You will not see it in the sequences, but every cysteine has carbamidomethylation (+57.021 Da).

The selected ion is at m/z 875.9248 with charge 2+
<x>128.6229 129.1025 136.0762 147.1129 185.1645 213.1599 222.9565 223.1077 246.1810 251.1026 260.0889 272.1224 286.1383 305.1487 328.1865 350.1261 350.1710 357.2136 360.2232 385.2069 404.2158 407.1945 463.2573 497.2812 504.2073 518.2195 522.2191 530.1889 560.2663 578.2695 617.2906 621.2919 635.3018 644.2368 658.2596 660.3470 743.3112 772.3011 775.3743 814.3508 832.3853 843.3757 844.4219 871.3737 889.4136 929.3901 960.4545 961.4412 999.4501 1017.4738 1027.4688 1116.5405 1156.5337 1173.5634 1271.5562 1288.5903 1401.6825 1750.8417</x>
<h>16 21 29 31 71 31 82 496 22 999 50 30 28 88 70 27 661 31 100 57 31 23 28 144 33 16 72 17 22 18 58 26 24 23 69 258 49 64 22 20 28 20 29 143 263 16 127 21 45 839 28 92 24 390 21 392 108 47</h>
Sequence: SYVIDGVGAGGDYHNVK
P(correct): 99%
Other candidates: none
Modified residues: none; Chemical formula: C77H115N21O26; Error: +1.6 ppm; Intensity explained: 84%; Bonds covered: 15 of 16; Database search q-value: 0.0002; Precursor neutral mass: 1749.835 Da
Peaks accounted for:
- 129.1025: y1-18
- 136.0762: immonium Y
- 147.1129: y1
- 185.1645: int. VI-28
- 213.1599: int. VI
- 223.1077: a2
- 246.1810: y2
- 251.1026: b2
- 272.1224: int. DGV
- 286.1383: int. IDG
- 328.1865: int. VID
- 350.1710: b3
- 360.2232: y3
- 385.2069: int. VIDG
- 463.2573: b4
- 497.2812: y4
- 560.2663: b5-18
- 617.2906: b6-18
- 635.3018: b6
- 660.3470: y5
- 775.3743: y6
- 832.3853: y7
- 844.4219: b9-18
- 889.4136: y8
- 960.4545: y9
- 1017.4738: y10
- 1116.5405: y11
- 1156.5337: y12-17
- 1173.5634: y12
- 1271.5562: y13-17
- 1288.5903: y13
- 1401.6825: y14
- 1750.8417: precursor

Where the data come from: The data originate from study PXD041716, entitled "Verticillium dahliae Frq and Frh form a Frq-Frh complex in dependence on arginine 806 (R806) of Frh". Sampled organism(s): Verticillium dahliae JR2. Peptides were generated by digestion with trypsin. These spectra were measured on Q Exactive HF. Multiply charged fragments may be listed at their singly charged m/z, since the data were charge-deconvoluted.